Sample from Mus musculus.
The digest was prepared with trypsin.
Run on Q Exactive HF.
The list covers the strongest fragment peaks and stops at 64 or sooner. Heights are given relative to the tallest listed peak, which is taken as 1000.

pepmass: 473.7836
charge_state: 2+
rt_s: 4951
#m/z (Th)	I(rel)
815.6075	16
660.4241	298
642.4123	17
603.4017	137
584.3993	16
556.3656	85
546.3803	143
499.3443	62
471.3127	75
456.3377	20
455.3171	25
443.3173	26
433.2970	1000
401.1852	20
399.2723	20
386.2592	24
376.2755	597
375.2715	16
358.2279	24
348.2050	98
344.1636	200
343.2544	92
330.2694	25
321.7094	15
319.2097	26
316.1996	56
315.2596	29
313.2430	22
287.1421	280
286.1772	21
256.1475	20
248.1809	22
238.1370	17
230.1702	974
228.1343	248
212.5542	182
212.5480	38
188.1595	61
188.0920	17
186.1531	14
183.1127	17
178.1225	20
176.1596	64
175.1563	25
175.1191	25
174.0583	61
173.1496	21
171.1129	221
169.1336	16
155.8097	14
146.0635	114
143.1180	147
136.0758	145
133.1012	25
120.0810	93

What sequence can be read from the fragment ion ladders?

The precursor at m/z 473.7836, charge 2+, has a neutral mass of 945.553 Da.

y ions read from the C-terminal end; the starting point is water plus a proton (19.018):
y1 376.2755: +357.2577 = K(+229.16)
y2 433.2970: +57.0215 = G
y3 546.3803: +113.0833 = L/I
y4 603.4017: +57.0214 = G
y5 660.4241: +57.0224 = G
From the last y ion to the whole peptide (MH+): 286.14 = a gap, left open

With a proton (1.007) as the starting point, the b ladder from the N-terminus reads:
b1 174.0583: +173.0510 = M with the terminal +42.01
b2 287.1421: +113.0838 = L/I
b3 344.1636: +57.0215 = G
b4 401.1852: +57.0216 = G
Subtracting water and the last b ion from MH+: 527.36 = a gap, left open

We match the spectrum to (ac)-MLGGLGK(tmt), calculated mass 945.552 Da. The masses do not tell L from I, so that choice is not read from the ladders.

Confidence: 99%
Ions assigned: 376.2755 y1 | 433.2970 y2 | 546.3803 y3 | 603.4017 y4 | 660.4241 y5 | 174.0583 b1 | 287.1421 b2 | 344.1636 b3 | 401.1852 b4 | 146.0635 a1 | 143.1180 internal-LG-CO | 171.1129 internal-LG | 228.1343 internal-LGG | 230.1702 cleaved tag